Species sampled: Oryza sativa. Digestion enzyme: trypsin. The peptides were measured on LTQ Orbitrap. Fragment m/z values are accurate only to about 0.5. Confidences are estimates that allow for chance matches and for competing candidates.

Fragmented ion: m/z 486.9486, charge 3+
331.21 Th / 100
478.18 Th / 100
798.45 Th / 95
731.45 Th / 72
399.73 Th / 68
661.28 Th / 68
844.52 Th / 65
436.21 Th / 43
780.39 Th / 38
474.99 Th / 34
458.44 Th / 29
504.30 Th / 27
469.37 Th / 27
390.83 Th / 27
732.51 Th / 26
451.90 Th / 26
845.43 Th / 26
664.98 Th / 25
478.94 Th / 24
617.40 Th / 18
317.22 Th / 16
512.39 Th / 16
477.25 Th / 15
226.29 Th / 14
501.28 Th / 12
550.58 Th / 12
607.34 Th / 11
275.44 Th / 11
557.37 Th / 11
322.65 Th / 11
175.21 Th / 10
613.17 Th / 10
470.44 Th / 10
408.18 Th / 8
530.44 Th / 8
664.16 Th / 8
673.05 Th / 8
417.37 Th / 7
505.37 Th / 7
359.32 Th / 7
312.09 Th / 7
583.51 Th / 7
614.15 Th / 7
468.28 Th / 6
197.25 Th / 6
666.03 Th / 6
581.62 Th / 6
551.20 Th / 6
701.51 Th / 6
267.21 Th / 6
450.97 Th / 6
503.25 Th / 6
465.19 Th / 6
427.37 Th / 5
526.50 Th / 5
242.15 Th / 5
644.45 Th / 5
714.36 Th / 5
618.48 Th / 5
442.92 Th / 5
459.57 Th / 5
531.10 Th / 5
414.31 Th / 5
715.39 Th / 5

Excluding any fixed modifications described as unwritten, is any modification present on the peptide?
Nope.

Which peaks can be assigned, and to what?
175.21 (y1); 359.32 (y3); 458.44 (y4); 557.37 (y5); 644.45 (y6); 701.51 (y7); 798.45 (y8); 399.73 (y8^2); 512.39 (y10^2); 436.21 (b5); 267.21 (b6^2); 661.28 (b7); 331.21 (b7^2); 451.90 (b10^2); 501.28 (b11^2); 550.58 (b12^2); 607.34 (b13^2); 390.83 (y8-H2O^2); 408.18 (b9^2 or a5); 459.57 (y4 isotope)

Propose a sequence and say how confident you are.
AHGAVPQPGSVVIAR
Assignment confidence: 99%

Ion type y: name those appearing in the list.
y1, y3, y4, y5, y6, y7, y8 and y10.

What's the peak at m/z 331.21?
The peak at m/z 331.21 belongs to b7^2, i.e. the first 7 residues (AHGAVPQ), charge 2+.

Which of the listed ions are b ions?
b5, b6, b7, b10, b11, b12 and b13.

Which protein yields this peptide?
Os02g0815800 protein (Os02g0815800, Q0DWG8), residues 69 to 83; the same sequence is also encoded elsewhere (other genes: 1).